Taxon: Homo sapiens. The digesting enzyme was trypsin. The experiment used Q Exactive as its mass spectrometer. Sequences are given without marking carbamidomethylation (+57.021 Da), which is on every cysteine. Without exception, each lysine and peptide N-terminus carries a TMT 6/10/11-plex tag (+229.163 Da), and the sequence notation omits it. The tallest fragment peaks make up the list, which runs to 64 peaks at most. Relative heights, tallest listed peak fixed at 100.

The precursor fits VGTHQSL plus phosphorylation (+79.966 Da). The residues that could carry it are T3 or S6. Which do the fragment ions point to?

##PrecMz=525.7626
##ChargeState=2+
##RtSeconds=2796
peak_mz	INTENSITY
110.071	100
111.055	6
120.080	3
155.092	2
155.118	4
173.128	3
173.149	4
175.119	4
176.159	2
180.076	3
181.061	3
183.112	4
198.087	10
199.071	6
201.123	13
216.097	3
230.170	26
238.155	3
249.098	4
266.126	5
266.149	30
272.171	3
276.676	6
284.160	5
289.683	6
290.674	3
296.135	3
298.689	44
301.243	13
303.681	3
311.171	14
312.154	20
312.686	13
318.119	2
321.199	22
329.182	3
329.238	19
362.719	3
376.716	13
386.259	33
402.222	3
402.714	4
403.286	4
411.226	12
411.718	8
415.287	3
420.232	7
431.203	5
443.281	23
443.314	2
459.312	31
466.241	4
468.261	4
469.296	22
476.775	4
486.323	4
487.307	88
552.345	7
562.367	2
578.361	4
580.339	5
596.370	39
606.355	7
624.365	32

S6 is the modified position, so the peptide reads VGTHQS(ph)L. There is a fit between b4^2 at 312.686, b3 at 487.307 and b4 at 624.365 and S6, and none between b4^2 at 312.686, b3 at 487.307 and b4 at 624.365 and T3.

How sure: 0.99
Fragment annotation: {"immonium H": 110.071, "b3": 487.307, "a4": 596.370, "b2": 386.259, "b4": 624.365, "a3": 459.312, "intact tag": 230.170, "b3-H2O": 469.296, "b1": 329.238, "a1": 301.243, "y2-H3PO4": 201.123, "b4^2": 312.686, "b5^2": 376.716, "b6-H3PO4^2": 411.226, "b4-H2O": 606.355, "HQ internal": 266.126, "y4-H3PO4": 466.241, "precursor-H3PO4^2": 476.775, "b4-H2O^2": 303.681, "y3-H3PO4": 329.182, "GTH internal": 296.135}